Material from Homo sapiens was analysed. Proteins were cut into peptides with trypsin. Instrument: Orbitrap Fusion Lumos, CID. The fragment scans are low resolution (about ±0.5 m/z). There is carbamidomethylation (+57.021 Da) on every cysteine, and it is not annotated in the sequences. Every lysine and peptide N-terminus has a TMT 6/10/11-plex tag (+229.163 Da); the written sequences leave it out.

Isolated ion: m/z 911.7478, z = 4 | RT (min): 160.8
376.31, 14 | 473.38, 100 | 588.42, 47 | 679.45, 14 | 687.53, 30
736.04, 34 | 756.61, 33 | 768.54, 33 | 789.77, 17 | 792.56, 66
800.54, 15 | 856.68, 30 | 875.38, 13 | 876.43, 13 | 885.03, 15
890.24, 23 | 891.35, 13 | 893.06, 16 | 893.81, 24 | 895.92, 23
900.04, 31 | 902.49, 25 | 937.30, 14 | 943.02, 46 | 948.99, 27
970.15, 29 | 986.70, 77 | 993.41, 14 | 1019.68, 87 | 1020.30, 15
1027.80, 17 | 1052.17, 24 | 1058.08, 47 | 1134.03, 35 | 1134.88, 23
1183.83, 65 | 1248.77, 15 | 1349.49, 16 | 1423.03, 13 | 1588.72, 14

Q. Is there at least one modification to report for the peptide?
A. Yes, report oxidation on M21.

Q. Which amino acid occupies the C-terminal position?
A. It is lysine (K).

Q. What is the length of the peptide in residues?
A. The peptide has 26 residues.

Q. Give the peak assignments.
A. 376.31 = y1 | 473.38 = y2 | 588.42 = y3 | 687.53 = y4 | 800.54 = y5 | 679.45 = b8^2+ | 736.04 = b9^2+ | 792.56 = b10^2+ | 856.68 = b11^2+ | 970.15 = b13^2+ | 1027.80 = b14^2+ | 1134.03 = b16^2+ | 1183.83 = b17^2+ | 1349.49 = b20^2+ | 1423.03 = b21^2+

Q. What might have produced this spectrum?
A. EAQKELEALIQNLDNVVEDSM[Oxidation]LVDPK
Certainty: confident